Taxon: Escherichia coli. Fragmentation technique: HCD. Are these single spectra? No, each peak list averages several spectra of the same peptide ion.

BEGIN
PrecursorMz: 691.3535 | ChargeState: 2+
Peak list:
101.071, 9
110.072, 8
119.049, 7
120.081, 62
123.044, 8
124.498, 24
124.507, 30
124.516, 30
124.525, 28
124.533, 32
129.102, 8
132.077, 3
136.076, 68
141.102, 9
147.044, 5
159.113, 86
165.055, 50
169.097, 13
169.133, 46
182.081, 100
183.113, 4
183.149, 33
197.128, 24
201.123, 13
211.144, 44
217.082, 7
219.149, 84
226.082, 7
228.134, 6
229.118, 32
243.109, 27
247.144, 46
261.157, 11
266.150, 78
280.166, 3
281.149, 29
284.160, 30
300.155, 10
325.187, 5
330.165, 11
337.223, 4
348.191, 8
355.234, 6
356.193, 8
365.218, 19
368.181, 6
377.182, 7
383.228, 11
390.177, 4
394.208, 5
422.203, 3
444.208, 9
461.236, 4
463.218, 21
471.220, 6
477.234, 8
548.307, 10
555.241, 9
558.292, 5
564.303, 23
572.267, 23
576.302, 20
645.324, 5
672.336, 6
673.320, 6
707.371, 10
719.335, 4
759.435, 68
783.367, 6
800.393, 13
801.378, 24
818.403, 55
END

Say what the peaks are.
Imm-Q 101.071
Imm-F 120.081
Imm-Y 136.076
y1+ 182.081
a2+ 219.149
b2+ 247.144
int. PVS-H2O 266.150
y2+ 281.149
int. PVS 284.160
int. QPV 325.187
int. TDL 330.165
b3+ 348.191
int. LNQ 356.193
y3+ 368.181
int. PVSV 383.228
int. TDLN 444.208
b4+ 463.218
int. DLNQ 471.220
a5+ 548.307
b5-H2O+ 558.292
y5+ 564.303
b5+ 576.302
b6-H2O+ 672.336
b6-NH3+ 673.320
b7-H2O+ 800.393
b7-NH3+ 801.378
b7+ 818.403

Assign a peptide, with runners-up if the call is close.
FVTDLNQPVSVY - 0.99

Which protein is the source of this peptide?
Inosine-5'-monophosphate dehydrogenase (guaB, P0ADG7), residues 141 to 152.

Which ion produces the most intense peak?
The signal at m/z 182.081 corresponds to y1+, namely the last residue (Y), charge 1+.

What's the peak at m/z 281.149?
The annotation at m/z 281.149 is y2+, which stands for the last 2 residues (VY), charge 1+.

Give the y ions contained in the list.
y1, y2, y3 and y5.